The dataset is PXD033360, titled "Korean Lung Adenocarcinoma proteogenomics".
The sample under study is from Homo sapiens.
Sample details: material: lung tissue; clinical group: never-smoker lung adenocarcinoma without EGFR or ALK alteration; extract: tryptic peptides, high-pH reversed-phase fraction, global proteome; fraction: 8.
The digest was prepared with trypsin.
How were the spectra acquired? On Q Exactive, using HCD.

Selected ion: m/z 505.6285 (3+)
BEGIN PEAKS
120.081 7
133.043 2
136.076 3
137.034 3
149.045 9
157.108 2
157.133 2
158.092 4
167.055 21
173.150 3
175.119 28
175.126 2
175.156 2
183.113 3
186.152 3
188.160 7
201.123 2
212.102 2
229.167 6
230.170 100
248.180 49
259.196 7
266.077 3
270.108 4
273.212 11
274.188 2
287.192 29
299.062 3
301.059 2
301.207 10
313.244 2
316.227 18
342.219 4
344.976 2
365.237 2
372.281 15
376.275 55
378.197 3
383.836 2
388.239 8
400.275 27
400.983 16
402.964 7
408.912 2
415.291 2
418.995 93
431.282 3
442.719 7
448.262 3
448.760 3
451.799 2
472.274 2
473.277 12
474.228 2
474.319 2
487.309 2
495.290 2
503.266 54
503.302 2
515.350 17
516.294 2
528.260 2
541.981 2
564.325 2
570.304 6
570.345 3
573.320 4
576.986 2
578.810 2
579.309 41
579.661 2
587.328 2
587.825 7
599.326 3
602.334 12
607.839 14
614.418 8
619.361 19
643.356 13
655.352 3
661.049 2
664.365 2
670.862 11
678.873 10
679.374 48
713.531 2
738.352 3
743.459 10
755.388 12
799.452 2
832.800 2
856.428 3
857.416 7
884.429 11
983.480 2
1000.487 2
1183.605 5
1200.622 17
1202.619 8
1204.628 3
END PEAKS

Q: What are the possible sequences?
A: [TMT6plex]-ASDVH[Oxidation]EVRK[TMT6plex] - 0.90

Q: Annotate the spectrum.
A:
| m/z | ion |
|---|---|
| 376.28 | y1 |
| 316.23 | y3²⁺ |
| 564.33 | y7²⁺ |
| 607.84 | y8²⁺ |
| 301.21 | b1 |
| 388.24 | b2 |
| 503.27 | b3 |
| 602.33 | b4 |
| 755.39 | b5 |
| 378.20 | b5²⁺ |
| 884.43 | b6 |
| 442.72 | b6²⁺ |
| 570.30 | b8²⁺ |
| 515.35 | y2-NH3 |
| 614.42 | y3-NH3 |
| 743.46 | y4-NH3 |
| 448.76 | y5-NH3²⁺ |
| 599.33 | y8-NH3²⁺ |
| 273.21 | a1 |
| 230.17 | tag ion |

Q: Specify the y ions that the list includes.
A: y1, y3, y7 and y8.